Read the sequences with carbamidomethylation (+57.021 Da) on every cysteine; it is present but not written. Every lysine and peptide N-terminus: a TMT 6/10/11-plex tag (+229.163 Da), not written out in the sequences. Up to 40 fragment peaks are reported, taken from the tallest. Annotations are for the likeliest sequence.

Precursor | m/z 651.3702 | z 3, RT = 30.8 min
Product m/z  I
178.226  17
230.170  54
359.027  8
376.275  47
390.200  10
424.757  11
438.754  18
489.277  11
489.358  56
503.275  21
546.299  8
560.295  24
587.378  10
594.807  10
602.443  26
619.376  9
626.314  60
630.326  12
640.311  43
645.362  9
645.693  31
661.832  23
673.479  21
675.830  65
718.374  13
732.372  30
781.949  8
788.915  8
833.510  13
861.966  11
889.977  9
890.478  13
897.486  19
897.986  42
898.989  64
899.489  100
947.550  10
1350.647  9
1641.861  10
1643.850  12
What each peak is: 376.275 y1; 489.358 y2; 602.443 y3; 673.479 y4; 833.510 y5; 947.550 y6; 781.949 y9++; 390.200 b1; 438.754 b3++; 503.275 b4++; 560.295 b5++; 640.311 b6++; 1350.647 b7; 675.830 b7++; 732.372 b8++; 788.915 b9++; 594.807 y8-NH3++; 645.362 precursor-H2O+++; 645.693 precursor-NH3+++; 230.170 whole tag
Proposed peptide: CKEENCAILK
P(correct): 99%
Elemental formula: C75[13C]12H149N18[15N]3O24S2 | Calculated monoisotopic mass: 1951.0839 Da | Mass error: +2.5 ppm | Explained intensity: 53% | Cleavages seen: 8 of 9 | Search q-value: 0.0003

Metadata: Biological source: Rattus norvegicus. Enzymatic digestion was performed using trypsin. Instrument: Q Exactive, HCD.